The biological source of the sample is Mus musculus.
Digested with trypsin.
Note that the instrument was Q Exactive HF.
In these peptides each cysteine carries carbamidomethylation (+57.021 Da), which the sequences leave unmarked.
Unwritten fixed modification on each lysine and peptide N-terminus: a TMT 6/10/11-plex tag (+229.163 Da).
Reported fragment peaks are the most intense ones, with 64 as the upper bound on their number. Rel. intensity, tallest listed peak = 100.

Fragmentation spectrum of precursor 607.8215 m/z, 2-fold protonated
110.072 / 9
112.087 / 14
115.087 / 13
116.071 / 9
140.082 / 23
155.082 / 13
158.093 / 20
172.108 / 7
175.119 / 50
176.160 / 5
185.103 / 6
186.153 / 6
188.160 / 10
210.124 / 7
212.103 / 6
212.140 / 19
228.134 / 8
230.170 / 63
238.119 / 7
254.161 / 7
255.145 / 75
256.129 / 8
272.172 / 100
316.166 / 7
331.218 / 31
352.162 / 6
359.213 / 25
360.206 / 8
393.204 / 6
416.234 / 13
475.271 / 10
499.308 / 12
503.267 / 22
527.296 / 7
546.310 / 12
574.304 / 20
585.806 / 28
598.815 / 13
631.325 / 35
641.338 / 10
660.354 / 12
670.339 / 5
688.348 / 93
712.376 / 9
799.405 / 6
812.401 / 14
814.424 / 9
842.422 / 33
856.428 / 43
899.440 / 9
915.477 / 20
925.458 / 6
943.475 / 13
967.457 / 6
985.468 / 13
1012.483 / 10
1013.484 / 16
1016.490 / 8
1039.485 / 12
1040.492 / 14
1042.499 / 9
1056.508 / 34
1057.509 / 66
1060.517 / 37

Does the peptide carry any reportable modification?
No reportable modification.

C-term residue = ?
That is arginine (R).

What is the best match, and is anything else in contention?
1) EGSAGGPGTPR (prob. 0.99)

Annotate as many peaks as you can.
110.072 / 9 ?
112.087 / 14 immonium R-NH3
115.087 / 13 ?
116.071 / 9 ?
140.082 / 23 ?
155.082 / 13 int. GP
158.093 / 20 y1-NH3
172.108 / 7 ?
175.119 / 50 y1
176.160 / 5 ?
185.103 / 6 ?
186.153 / 6 ?
188.160 / 10 ?
210.124 / 7 ?
212.103 / 6 int. GGP
212.140 / 19 ?
228.134 / 8 ?
230.170 / 63 cleaved tag
238.119 / 7 int. PGT-H2O
254.161 / 7 y2-H2O
255.145 / 75 y2-NH3
256.129 / 8 int. PGT
272.172 / 100 y2
316.166 / 7 ?
331.218 / 31 a1
352.162 / 6 ?
359.213 / 25 b1
360.206 / 8 ?
393.204 / 6 ?
416.234 / 13 b2
475.271 / 10 a3
499.308 / 12 ?
503.267 / 22 b3
527.296 / 7 y5
546.310 / 12 a4
574.304 / 20 b4
585.806 / 28 ?
598.815 / 13 parent-H2O 2+
631.325 / 35 b5
641.338 / 10 y7
660.354 / 12 a6
670.339 / 5 b6-H2O
688.348 / 93 b6
712.376 / 9 y8
799.405 / 6 y9
812.401 / 14 ?
814.424 / 9 a8
842.422 / 33 b8
856.428 / 43 y10
899.440 / 9 ?
915.477 / 20 a9
925.458 / 6 b9-H2O
943.475 / 13 b9
967.457 / 6 ?
985.468 / 13 ?
1012.483 / 10 ?
1013.484 / 16 ?
1016.490 / 8 ?
1039.485 / 12 ?
1040.492 / 14 ?
1042.499 / 9 ?
1056.508 / 34 ?
1057.509 / 66 ?
1060.517 / 37 ?

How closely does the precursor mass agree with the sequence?
We calculate m/z 607.8200, so the error is +2.5 ppm.

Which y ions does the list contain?
y1, y2, y5, y7, y8, y9 and y10.

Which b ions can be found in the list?
b1, b2, b3, b4, b5, b6, b8 and b9.